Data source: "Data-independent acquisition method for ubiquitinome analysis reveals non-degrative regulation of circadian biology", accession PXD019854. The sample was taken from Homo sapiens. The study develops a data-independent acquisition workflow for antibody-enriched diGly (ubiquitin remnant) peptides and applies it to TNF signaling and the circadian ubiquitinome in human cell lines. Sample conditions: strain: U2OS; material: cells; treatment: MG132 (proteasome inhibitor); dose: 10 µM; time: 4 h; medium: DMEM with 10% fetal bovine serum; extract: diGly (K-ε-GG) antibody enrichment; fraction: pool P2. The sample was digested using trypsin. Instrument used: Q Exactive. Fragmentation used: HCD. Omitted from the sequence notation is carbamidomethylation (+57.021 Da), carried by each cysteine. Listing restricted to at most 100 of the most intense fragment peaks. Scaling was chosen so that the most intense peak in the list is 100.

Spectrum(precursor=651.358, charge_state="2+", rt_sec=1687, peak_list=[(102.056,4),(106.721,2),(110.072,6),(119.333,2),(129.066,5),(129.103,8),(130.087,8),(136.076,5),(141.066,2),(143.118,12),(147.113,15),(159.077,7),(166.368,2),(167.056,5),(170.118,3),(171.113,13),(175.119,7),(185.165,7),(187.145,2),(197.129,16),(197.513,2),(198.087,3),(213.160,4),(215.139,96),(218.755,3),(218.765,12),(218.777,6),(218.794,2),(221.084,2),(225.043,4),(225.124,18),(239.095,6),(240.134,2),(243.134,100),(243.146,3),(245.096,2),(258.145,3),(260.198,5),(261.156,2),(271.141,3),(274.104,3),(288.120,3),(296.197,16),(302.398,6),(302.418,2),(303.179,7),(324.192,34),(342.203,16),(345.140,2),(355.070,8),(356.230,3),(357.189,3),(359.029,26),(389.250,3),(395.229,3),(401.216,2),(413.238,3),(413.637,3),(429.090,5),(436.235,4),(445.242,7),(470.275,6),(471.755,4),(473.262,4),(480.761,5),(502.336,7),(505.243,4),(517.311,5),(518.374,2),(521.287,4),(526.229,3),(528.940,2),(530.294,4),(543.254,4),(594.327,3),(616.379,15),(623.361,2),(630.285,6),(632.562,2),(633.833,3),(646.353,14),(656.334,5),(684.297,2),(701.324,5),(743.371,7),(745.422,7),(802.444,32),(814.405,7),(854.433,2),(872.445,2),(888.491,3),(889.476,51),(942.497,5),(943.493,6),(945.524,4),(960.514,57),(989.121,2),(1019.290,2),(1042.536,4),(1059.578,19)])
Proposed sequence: ELVASGENK(gg)IK (confidence 0.99)
Formula: C55H96N16O20 | Calculated monoisotopic mass: 1300.6987 Da | Intensity explained: 69% | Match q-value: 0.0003 | Protein match: Glutaminase kidney isoform, mitochondrial (GLS, O94925) | Position in protein: 122-132
Ion assignments: 147.113 = y1; 260.198 = y2; 502.336 = y3; 616.379 = y4; 745.422 = y5; 802.444 = y6; 889.476 = y7; 445.242 = y7^2; 960.514 = y8; 480.761 = y8^2; 1059.578 = y9; 530.294 = y9^2; 243.134 = b2; 342.203 = b3; 413.238 = b4; 129.103 = y1-H2O; 130.087 = y1-NH3; 872.445 = y7-NH3; 436.235 = y7-H2O^2; 942.497 = y8-H2O; 943.493 = y8-NH3; 471.755 = y8-H2O^2; 521.287 = y9-H2O^2; 225.124 = b2-H2O; 324.192 = b3-H2O; 395.229 = b4-H2O; 102.056 = a1; 215.139 = a2; 141.066 = internal AS-H2O; 143.118 = internal VA-CO; 159.077 = internal AS; 171.113 = internal VA; 185.165 = internal LV-CO; 213.160 = internal LV; 240.134 = internal VAS-H2O; 258.145 = internal VAS; 274.104 = internal SGE; 345.140 = internal ASGE; 356.230 = internal K(gg)I; 357.189 = internal NK(gg); 470.275 = internal NK(gg)I; 543.254 = internal GENK(gg)